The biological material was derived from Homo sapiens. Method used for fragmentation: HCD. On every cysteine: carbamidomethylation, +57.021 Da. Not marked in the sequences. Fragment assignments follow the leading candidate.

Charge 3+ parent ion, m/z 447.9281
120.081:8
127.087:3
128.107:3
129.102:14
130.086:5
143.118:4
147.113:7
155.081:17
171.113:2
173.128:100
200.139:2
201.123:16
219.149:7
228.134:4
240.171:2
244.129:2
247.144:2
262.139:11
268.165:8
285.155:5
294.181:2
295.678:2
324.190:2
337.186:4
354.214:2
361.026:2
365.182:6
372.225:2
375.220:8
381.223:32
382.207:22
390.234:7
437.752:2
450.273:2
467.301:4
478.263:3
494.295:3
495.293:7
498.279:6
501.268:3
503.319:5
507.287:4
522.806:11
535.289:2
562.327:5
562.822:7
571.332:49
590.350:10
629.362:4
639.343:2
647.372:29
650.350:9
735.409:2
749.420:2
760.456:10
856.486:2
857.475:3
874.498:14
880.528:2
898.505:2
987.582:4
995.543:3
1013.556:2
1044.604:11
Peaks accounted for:
147.113,y1+ +K
262.139,y2+ +D
390.234,y3+ +K
503.319,y4+ +L
590.350,y5+ +S
295.678,y5++
647.372,y6+ +G
324.190,y6++
760.456,y7+ +L
874.498,y8+ +N
437.752,y8++
987.582,y9+ +L
494.295,y9++
1044.604,y10+ +G
522.806,y10++
571.332,y11++ +P
381.223,y11+++
201.123,b2+ +SL
129.102,y1-H2O+
130.086,y1-NH3+
244.129,y2-H2O+
372.225,y3-H2O+
629.362,y6-H2O+
856.486,y8-H2O+
857.475,y8-NH3+
562.327,y11-H2O++
562.822,y11-NH3++
337.186,b4-H2O+
450.273,b5-H2O+
735.409,b8-NH3+
173.128,a2+
127.087,internal PG-CO
143.118,internal GL-CO
155.081,internal PG
171.113,internal GL
200.139,internal LN-CO
228.134,internal LN
268.165,internal LPG
285.155,internal GLN
382.207,internal PGLN
495.293,internal PGLNL
Proposed peptide: SLPGLNLGSLKDK (near certain)
Theoretical neutral mass: 1340.7664 Da
Precursor mass error: -2.9 ppm
From protein: Complexin-3 (CPLX3, Q8WVH0)
Residues: 128-140
Observed mass: 1340.762 Da
Order not shown by the fragments: S1-L2